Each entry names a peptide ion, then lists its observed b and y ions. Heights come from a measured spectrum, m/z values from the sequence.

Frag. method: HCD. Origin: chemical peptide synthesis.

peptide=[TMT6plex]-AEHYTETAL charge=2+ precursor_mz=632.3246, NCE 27
• 132.102   1 (y1)
• 203.139   5 (y2)
• 304.187   7 (y3)
• 365.690   8 (b4++)
• 416.214   23 (b5++)
• 430.250   3 (b2)
• 433.229   3 (y4)
• 480.735   62 (b6++)
• 531.259   100 (b7++)
• 534.277   3 (y5)
• 566.777   62 (b8++)
• 730.372   16 (b4)
• 831.420   9 (b5)
• 960.462   8 (b6)

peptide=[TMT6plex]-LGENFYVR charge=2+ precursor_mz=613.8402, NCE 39
• 175.119   100 (y1)
• 274.187   9 (y2)
• 343.254   24 (b1)
• 400.276   8 (b2)
• 437.251   5 (y3)
• 529.318   18 (b3)
• 584.319   5 (y4)
• 643.361   54 (b4)
• 698.362   15 (y5)
• 790.430   45 (b5)
• 827.405   2 (y6)
• 884.426   22 (y7)
• 953.493   21 (b6)
• 1052.561   11 (b7)

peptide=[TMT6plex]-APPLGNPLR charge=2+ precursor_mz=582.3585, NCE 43
• 175.119   61 (y1)
• 301.207   100 (b1)
• 383.732   12 (y7++)
• 385.256   22 (y3)
• 398.260   18 (b2)
• 432.259   17 (y8++)
• 499.299   6 (y4)
• 556.320   20 (y5)
• 608.397   10 (b4)
• 665.418   20 (b5)
• 669.404   14 (y6)
• 766.457   37 (y7)
• 779.461   37 (b6)
• 863.510   96 (y8)